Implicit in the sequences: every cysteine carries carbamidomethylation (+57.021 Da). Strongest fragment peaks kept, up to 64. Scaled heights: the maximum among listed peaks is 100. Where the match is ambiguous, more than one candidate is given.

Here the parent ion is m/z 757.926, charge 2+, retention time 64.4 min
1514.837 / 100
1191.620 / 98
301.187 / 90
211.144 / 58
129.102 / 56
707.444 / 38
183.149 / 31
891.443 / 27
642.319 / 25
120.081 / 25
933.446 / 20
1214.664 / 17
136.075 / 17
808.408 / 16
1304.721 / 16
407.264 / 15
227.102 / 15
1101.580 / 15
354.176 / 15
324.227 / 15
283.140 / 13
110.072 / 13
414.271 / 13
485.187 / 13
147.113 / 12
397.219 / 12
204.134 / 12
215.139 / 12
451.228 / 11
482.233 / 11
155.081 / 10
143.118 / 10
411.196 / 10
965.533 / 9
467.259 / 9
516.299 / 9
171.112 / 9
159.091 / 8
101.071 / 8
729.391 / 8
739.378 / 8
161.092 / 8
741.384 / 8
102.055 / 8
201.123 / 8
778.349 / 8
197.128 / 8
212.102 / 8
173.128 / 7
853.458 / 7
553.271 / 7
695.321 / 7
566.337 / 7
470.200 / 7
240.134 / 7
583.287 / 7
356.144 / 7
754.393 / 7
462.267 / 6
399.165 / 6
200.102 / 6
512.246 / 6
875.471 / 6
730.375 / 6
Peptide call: LPLPEEEPPVLPGK, probability 99%
Modified residues: none
Molecular formula: C71H115N15O21
Bond coverage: 8 of 13
Protein match: Filamin-binding LIM protein 1 (Fblim1, Q71FD7)
Residues the ladder does not order: L1-P2, P4-E5, P8-V10
Assigned peaks: 102.06 immonium E, 129.10 y1-H2O, 147.11 y1, 155.08 PG internal, 183.15 a2, 197.13 PV internal, 204.13 y2, 211.14 b2, 227.10 PE internal, 301.19 y3, 324.23 b3, 356.14 PEE internal, 407.26 PPVL internal, 414.27 y4, 485.19 PEEE internal, 695.32 PLPEEE internal, 707.44 y7, 808.41 b7, 965.53 y9, 1101.58 b10, 1191.62 y11, 1214.66 b11, 1514.84 p

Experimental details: This sample is of Mus musculus origin. The peptides went into the measurement without being digested by a protease. The data come from Q Exactive.